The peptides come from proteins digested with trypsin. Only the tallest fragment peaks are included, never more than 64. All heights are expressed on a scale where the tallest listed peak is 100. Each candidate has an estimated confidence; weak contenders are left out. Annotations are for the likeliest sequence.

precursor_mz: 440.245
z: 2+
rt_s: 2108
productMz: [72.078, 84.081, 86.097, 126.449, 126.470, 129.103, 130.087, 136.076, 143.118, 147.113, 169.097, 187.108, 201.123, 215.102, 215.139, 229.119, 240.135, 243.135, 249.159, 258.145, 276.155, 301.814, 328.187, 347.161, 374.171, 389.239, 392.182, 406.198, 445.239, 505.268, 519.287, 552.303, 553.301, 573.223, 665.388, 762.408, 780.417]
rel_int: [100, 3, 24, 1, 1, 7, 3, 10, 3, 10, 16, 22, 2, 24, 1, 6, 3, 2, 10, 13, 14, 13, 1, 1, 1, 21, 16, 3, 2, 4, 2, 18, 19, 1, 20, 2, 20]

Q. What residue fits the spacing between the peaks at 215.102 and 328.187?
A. The peaks are 113.085 apart, matching leucine or isoleucine (L/I) with residue mass 113.084.

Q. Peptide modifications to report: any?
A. No, there is none to report.

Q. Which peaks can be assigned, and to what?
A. 86.097 [immonium L/I], 215.102 [b(2)], 187.108 [a(2)], 389.239 [y(3)], 780.417 [y(6)], 665.388 [y(5)], 552.303 [y(4)], 392.182 [int. DLY], 276.155 [y(2)], 258.145 [y(2)-H2O], 136.076 [immonium Y], 147.113 [y(1)], 129.103 [y(1)-H2O], 229.119 [int. DL], 505.268 [int. DLYL], 130.087 [y(1)-NH3], 406.198 [int. YLE], 84.081 [immonium K-NH3], 243.135 [int. LE], 201.123 [int. DL-CO], 762.408 [y(6)-H2O], 215.139 [int. LE-CO], 328.187 [b(3)]

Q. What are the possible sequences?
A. VDLYLEK, high or VDIYLEK, very low

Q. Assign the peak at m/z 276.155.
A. m/z 276.155 is y(2): the last 2 residues (EK), charge 1+.

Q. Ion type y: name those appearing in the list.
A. y1, y2, y3, y4, y5 and y6.

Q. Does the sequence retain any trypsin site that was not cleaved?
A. No.

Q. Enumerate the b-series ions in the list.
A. b2 and b3.